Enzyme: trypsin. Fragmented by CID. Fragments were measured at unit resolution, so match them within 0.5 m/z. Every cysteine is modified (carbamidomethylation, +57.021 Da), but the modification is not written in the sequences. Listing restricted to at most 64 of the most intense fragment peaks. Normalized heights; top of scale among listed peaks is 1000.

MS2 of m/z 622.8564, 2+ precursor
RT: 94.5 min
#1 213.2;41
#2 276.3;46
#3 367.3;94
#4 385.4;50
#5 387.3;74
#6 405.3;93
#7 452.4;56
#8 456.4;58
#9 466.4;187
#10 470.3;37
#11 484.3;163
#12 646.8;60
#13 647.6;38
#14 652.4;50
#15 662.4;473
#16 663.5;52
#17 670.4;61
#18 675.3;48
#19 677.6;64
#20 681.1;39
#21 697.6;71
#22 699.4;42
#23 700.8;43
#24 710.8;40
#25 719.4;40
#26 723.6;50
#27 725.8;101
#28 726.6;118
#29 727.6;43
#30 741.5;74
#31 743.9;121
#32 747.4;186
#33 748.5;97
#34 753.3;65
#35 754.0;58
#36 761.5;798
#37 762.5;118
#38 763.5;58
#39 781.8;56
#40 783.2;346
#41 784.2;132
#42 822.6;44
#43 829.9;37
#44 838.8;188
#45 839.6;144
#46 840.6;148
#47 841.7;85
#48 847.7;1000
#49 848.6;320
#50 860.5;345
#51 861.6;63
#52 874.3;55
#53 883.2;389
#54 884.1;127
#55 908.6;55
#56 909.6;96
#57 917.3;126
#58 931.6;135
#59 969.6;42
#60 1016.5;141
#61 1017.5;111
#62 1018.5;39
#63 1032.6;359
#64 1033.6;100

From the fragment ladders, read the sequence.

The precursor appears at m/z 622.8564 with charge 2+; its neutral mass is 1243.698 Da.

Beginning at water plus a proton (19.018), read the y ions from the C-terminus:
y2 276.3: +257.3 = perhaps A + W, or C(+57.02) + P, or E + K/Q, or R + T (order unknown)
y3 405.3: +129.0 = E
y ion 662.4: +257.1 = perhaps A + W, or C(+57.02) + P, or E + K/Q, or R + T (order unknown)
y ion 761.5: +99.1 = V
y ion 860.5: +99.0 = V
y ion 931.6: +71.1 = A
y ion 1032.6: +101.0 = T
End of the y ladder to MH+: 212.1 = perhaps D + P, or L/I + V (order unknown)

Reading the b ions from the N-terminus, with a proton (1.007) as the start:
b2 213.2: +212.2 = perhaps D + P, or L/I + V (order unknown)
b4 385.4: +172.2 = perhaps A + T, or D + G (order unknown)
b5 484.3: +98.9 = V
b ion 670.4: +186.1 = perhaps W, or A + D, or E + G, or S + V (order unknown)
b ion 741.5: +71.1 = A
b ion 840.6: +99.1 = V
b ion 969.6: +129.0 = E
MH+ minus water minus the last b ion: 257.1 = perhaps A + W, or C(+57.02) + P, or E + K/Q, or R + T (order unknown)

The complement of y 662.4 lies 87.1 from b 670.4: S

Together the steps give <212.2>TAVVSAVE<257.3>, with each open stretch written as its mass.

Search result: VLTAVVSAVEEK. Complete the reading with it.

Gap 212.2 -> VL (212.152)
Gap 257.3 -> EK (257.138)
Peptide mass: 1243.702 Da (calculated).

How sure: 99%
Matched peaks: y(2) (276.3), y(3) (405.3), y(6) (662.4), y(7) (761.5), y(8) (860.5), y(9) (931.6), y(10) (1032.6), b(2) (213.2), b(4) (385.4), b(5) (484.3), b(7) (670.4), b(8) (741.5), b(9) (840.6), b(10) (969.6), y(3)-H2O (387.3), b(4)-H2O (367.3), b(5)-H2O (466.4), b(7)-H2O (652.4), b(8)-H2O (723.6), b(9)-H2O (822.6), a(5) (456.4), y(6) M+1 (663.5), y(7) M+1 (762.5), b(9) M+1 (841.7), y(8) M+1 (861.6), y(10) M+1 (1033.6)